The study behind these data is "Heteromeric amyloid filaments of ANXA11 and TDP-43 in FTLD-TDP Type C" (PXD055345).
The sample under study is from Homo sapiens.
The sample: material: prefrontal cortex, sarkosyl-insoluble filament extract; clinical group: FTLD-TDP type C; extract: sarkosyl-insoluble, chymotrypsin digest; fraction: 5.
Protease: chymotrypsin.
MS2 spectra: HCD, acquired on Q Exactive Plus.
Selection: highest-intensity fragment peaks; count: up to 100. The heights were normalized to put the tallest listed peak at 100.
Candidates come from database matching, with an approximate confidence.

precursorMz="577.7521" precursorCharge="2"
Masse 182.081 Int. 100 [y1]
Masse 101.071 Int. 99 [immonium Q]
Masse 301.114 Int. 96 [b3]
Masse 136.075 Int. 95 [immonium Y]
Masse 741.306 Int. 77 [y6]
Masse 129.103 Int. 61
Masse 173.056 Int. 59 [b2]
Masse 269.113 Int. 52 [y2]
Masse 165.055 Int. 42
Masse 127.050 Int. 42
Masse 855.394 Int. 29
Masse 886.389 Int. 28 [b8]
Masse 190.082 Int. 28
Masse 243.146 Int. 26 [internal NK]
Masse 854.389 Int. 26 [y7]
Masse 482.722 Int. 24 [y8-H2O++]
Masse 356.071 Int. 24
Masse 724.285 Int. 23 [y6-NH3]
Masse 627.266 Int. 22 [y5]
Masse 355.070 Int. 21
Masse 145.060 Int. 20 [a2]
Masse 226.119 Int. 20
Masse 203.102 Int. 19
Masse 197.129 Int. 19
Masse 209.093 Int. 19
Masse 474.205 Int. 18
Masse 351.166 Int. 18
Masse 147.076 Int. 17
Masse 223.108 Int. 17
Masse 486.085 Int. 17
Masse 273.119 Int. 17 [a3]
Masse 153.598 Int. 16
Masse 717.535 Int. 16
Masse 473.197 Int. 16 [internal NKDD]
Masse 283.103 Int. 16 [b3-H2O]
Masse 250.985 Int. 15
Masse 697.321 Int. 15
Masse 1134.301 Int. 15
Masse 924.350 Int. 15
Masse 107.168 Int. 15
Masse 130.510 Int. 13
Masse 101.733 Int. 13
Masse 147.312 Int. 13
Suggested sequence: GDQINKDDSY
Match confidence: 0.99
Competing matches: none close
Elemental formula: C47H71N13O21 | Calculated monoisotopic mass: 1153.4887 Da | Mass error: +0.8 ppm | Explained intensity: 59% | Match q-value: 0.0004 | From protein: Septin-11 (SEPTIN11, Q9NVA2) | Position in protein: 105-114 | Precursor neutral mass: 1153.490 Da | Residues the ladder does not order: G1-D2, K6-D8